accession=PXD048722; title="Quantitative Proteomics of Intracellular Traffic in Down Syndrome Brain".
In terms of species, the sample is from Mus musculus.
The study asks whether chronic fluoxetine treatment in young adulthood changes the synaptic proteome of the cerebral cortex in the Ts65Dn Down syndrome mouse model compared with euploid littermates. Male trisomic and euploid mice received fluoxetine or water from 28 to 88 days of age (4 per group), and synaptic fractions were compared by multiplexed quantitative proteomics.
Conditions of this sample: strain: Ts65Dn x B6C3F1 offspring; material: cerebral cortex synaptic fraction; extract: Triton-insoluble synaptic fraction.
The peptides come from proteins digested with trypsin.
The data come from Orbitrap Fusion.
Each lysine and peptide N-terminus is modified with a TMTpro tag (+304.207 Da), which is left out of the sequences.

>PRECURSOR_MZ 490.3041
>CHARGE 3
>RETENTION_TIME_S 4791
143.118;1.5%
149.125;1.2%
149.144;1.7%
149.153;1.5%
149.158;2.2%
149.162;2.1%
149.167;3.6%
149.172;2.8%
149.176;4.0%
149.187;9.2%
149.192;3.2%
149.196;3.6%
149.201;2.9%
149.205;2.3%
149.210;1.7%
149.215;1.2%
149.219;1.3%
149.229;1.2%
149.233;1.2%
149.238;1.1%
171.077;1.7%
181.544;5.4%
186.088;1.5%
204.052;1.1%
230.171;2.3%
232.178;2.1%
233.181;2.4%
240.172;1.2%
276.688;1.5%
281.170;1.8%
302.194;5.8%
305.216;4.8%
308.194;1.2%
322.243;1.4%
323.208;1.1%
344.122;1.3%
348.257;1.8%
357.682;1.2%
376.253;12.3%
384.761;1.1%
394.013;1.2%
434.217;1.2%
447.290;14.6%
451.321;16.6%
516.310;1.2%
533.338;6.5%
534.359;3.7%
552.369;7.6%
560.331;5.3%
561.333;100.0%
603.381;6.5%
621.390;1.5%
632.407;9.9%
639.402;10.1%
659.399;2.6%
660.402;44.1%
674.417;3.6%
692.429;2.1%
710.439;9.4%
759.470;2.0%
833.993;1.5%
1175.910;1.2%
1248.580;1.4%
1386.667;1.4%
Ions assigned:
ion	m/z
y1	451.321
y2	552.369
y2++	276.688
y3	639.402
y4	710.439
b1	376.253
b2	447.290
b3	561.333
b4	660.402
b5	759.470
y2-H2O	534.359
y3-H2O	621.390
y4-H2O	692.429
a1	348.257
a3	533.338
a4	632.407
int AN	186.088
intact tag	305.216
Best match: AANVVASTK
Confidence: firm
Formula: C52[13C]14H115N13[15N]4O19
Theoretical neutral mass: 1467.8906 Da
Intensity explained: 70%
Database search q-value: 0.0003
Stretches of unproven order: none